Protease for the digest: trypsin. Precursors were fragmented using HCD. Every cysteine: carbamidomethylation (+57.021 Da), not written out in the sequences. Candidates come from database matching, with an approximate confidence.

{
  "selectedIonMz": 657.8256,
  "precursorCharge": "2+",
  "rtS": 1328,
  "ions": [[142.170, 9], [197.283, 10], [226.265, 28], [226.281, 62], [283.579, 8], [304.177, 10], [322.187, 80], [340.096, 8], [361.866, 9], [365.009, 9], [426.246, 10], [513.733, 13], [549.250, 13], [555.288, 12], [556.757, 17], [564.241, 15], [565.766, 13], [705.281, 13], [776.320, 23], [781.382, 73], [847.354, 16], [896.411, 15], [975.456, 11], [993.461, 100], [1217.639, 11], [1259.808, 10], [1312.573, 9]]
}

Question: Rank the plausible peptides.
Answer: LAHPDPEEHAAK
Est. probability: 99%

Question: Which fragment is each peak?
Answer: 304.177 [b3-H2O], 322.187 [b3], 426.246 [y4], 513.733 [b9++], 549.250 [b10++], 555.288 [y5], 556.757 [y10-H2O++], 564.241 [int PEEHA], 565.766 [y10++], 705.281 [int PDPEEH], 781.382 [y7], 896.411 [y8], 975.456 [y9-H2O], 993.461 [y9]

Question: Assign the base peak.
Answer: The peak at m/z 993.461 is y9: the last 9 residues (PDPEEHAAK), charge 1+.

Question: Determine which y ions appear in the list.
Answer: y4, y5, y7, y8, y9 and y10.